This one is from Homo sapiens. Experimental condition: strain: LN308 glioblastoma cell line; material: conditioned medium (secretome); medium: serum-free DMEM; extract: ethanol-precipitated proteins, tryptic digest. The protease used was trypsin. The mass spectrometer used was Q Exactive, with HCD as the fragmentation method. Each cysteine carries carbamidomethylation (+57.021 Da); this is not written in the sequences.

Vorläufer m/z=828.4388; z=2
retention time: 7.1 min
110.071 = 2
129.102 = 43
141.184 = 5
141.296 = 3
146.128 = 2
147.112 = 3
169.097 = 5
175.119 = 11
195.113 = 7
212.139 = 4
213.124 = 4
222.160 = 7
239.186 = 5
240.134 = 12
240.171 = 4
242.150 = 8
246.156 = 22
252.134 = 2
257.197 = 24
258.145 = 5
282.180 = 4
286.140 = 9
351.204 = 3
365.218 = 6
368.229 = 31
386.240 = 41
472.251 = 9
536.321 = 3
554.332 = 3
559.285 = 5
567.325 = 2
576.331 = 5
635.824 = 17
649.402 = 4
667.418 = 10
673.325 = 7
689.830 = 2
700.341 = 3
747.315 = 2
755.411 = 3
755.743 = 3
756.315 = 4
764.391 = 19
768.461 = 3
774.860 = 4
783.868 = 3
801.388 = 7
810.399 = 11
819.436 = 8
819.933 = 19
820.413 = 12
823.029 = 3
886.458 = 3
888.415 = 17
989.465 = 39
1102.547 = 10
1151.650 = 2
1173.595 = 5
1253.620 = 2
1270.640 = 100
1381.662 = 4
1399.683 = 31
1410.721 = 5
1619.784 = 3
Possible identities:
1. KKEPAITSQNSPEAR (99%)
Mods: none
Formula: C69H118N22O25
Calculated mass: 1654.8638 Da
Mass error: -0.5 ppm
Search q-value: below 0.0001
Protein match: Transcription elongation factor A protein 1 (TCEA1, P23193)
Position in protein: 90-104
Stretches of unproven order: P12-E13
Marked peaks: 1270.640 (y12), 386.240 (b3), 989.465 (y9), 368.229 (b3-H2O), 1399.683 (y13), 257.197 (b2), 246.156 (y2), 764.391 (y14(2+)), 819.933 (precursor-NH3(2+)), 635.824 (y12(2+)), 888.415 (y8), 240.134 (int. KE-H2O), 175.119 (y1), 1102.547 (y10), 667.418 (b6), 472.251 (y4), 819.436 (precursor-H2O(2+)), 673.325 (y6), 801.388 (y7), 1173.595 (y11), 258.145 (int. KE), 239.186 (b2-H2O), 169.097 (int. PA), 1410.721 (b13), 559.285 (y5), 282.180 (int. PAI), 1381.662 (y13-H2O), 649.402 (b6-H2O), 240.171 (b2-NH3), 768.461 (b7), 554.332 (b5), 536.321 (b5-H2O), 700.341 (y13(2+)), 1253.620 (y12-NH3)